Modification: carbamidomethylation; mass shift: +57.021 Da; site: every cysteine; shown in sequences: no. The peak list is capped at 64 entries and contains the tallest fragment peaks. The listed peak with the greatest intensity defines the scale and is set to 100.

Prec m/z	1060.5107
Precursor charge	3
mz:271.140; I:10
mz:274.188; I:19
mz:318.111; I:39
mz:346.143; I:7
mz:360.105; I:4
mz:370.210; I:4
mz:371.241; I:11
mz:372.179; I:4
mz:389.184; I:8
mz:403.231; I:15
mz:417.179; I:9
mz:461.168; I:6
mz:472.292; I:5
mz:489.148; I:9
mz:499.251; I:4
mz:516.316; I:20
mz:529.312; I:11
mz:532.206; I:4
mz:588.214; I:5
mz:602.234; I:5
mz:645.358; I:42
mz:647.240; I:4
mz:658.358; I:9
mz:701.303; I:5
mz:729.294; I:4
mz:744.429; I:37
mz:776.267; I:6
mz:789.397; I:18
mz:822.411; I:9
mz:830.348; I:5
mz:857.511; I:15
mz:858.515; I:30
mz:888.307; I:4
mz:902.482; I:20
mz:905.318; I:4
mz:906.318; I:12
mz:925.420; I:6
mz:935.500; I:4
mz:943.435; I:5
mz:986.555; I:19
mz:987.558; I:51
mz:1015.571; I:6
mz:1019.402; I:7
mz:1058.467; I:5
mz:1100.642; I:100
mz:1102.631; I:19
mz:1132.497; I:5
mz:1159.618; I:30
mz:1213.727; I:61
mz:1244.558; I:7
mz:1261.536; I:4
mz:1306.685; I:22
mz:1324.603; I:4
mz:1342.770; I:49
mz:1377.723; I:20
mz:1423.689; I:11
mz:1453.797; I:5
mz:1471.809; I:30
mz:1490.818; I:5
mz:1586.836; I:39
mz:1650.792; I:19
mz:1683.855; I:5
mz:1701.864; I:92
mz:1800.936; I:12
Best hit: AAQVEDDTIDWGTGETLAFGSLLMEGTPVR
Estimated probability: 99%
Also possible: nothing close
Modified residues: none; Molecular formula: C138H215N35O49S; Monoisotopic mass: 3178.5129 Da; Backbone bonds with an ion: 19 of 29; Source protein: Multifunctional 2-oxoglutarate metabolism enzyme (kgd, A0ABY3YYC2); Protein positions: 925-954
Fragment assignments: 271.140: b3 | 274.188: y2 | 318.111: internal MEG | 360.105: internal EDD | 370.210: b4 | 371.241: y3 | 472.292: y4 | 499.251: b5 | 529.312: y5 | 658.358: y6 | 789.397: y7 | 830.348: b8 | 902.482: y8 | 925.420: b9-H2O | 943.435: b9 | 1015.571: y9 | 1058.467: b10 | 1159.618: y11 | 1244.558: b11 | 1306.685: y12 | 1377.723: y13 | 1490.818: y14

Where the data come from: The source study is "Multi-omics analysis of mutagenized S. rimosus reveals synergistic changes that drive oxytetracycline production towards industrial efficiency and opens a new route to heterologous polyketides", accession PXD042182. Origin (species): Streptomyces rimosus subsp. rimosus. Digest: trypsin. The instrument was Q Exactive HF. Fragment m/z values are singly charged equivalents where a charge could be assigned, and as recorded otherwise.